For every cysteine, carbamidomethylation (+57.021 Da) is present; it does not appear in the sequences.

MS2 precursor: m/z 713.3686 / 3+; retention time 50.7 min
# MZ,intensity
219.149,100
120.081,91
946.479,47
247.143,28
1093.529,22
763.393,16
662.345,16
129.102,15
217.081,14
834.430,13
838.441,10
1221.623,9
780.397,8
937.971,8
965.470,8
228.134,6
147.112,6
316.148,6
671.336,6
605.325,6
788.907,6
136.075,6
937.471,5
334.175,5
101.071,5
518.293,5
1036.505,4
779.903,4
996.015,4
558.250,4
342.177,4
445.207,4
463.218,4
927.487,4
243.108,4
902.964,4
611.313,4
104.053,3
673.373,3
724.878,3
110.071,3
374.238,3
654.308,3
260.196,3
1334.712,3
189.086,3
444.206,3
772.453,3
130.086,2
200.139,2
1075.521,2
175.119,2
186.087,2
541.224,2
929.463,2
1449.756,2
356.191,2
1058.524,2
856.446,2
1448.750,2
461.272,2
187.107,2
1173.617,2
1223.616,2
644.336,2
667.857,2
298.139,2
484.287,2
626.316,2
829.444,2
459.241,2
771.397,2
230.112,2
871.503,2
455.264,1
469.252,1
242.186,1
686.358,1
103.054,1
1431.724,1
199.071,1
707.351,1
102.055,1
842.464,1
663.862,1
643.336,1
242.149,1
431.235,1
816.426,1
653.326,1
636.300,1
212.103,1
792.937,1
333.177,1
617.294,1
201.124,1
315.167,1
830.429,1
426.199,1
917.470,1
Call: FVSEVQNLKGAMATGSGSNLK [near certain, 99%]
PTMs: none | Formula: C91H152N26O31S | Mass error: +0.1 ppm | Protein match: Protein FAM209B (FAM209B, Q5JX69) | Residues: 126-146 | Observed mass: 2137.084 Da | Order not shown by the fragments: none
Peak identities:
imm Q	101.071
imm E	102.055
imm M	104.053
imm F	120.081
y1-H2O	129.102
y1-NH3	130.086
y1	147.112
internal VS	187.107
internal SE-CO	189.086
internal SE-H2O	199.071
internal VQ-CO	200.139
internal ATG-H2O	212.103
internal SE	217.081
a2	219.149
internal VQ	228.134
internal ATG	230.112
y2-H2O	242.186
internal QN	243.108
b2	247.143
y2	260.196
internal VSE-H2O	298.139
internal SNL	315.167
internal VSE	316.148
b3	334.175
internal VQN	342.177
internal QNL	356.191
y3	374.238
internal SEVQ	444.206
b4-H2O	445.207
internal VQNL	455.264
y4	461.272
b4	463.218
internal QNLK	484.287
y5	518.293
y6	605.325
y13++	611.313
y7-H2O	644.336
y7	662.345
y14++	667.857
y15++	724.878
y8	763.393
y16-H2O++	779.903
y16-NH3++	780.397
y16++	788.907
y9-H2O	816.426
y17-H2O++	829.444
y9	834.430
y17++	838.441
y18++	902.964
b8	917.470
y19-H2O++	937.471
y19-NH3++	937.971
y19++	946.479
y10	965.470
y20++	996.015
y11	1036.505
y12-H2O	1075.521
y12	1093.529
b11	1173.617
y13	1221.623
y14	1334.712
y15-NH3	1431.724
y15	1448.750
y15 isotope	1449.756

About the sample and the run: This sample is of Homo sapiens origin. The enzyme used for digestion was trypsin. Spectra were acquired by HCD fragmentation.